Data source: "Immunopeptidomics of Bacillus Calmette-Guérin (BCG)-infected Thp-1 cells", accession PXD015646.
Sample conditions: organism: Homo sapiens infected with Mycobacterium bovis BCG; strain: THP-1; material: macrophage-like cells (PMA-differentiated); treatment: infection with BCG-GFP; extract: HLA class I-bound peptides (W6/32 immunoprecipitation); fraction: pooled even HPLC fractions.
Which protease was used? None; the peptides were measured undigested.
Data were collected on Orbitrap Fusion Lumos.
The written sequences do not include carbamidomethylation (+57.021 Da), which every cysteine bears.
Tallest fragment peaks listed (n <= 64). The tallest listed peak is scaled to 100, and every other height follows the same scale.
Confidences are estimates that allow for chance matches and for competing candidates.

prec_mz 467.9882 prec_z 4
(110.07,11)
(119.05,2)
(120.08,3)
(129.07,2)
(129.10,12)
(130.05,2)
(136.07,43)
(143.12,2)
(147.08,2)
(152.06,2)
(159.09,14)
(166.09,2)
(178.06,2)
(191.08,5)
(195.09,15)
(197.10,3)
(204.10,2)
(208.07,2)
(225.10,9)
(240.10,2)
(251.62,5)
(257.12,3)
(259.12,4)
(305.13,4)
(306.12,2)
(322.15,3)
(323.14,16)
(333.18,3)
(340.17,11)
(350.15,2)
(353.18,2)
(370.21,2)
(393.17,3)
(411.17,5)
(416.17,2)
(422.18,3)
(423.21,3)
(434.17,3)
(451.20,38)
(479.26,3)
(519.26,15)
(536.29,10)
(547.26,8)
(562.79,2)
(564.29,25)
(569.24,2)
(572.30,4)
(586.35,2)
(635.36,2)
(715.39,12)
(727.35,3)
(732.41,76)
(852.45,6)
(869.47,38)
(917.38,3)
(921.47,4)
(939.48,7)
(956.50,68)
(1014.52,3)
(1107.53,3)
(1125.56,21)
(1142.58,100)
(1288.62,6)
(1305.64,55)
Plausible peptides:
* GHQQLYWSHPRKFGQ (confident)
Theoretical neutral mass: 1867.9230 Da; Precursor error: +0.4 ppm; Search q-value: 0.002; From protein: Small ribosomal subunit protein uS14 (RPS29, P62273); Residues: 2-16; Precursor neutral mass: 1867.924 Da; Residues whose order the peaks leave open: G1-H2, K12-F13
Peak assignments: y(1) 147.08; y(2) 204.10; y(4) 479.26; y(5) 635.36; y(6) 732.41; y(7) 869.47; y(8) 956.50; y(9) 1142.58; y(10) 1305.64; b(2) 195.09; b(3) 323.14; b(4) 451.20; b(5) 564.29; b(6) 727.35; y(1)-H2O 129.07; y(1)-NH3 130.05; y(6)-NH3 715.39; y(7)-NH3 852.45; y(8)-NH3 939.48; y(9)-NH3 1125.56; y(9)-H2O^2+ 562.79; y(10)-NH3 1288.62; b(3)-H2O 305.13; b(3)-NH3 306.12; b(4)-NH3 434.17; b(5)-NH3 547.26; a(4) 423.21; a(5) 536.29; int(SH-CO) 197.10; int(SH) 225.10; int(QQ) 257.12; int(YW-CO) 322.15; int(YW) 350.15; int(QQL) 370.21; int(WSH-H2O) 393.17; int(WSH) 411.17; int(PRKFG) 586.35; immonium H 110.07; immonium F 120.08; immonium Y 136.07; immonium W 159.09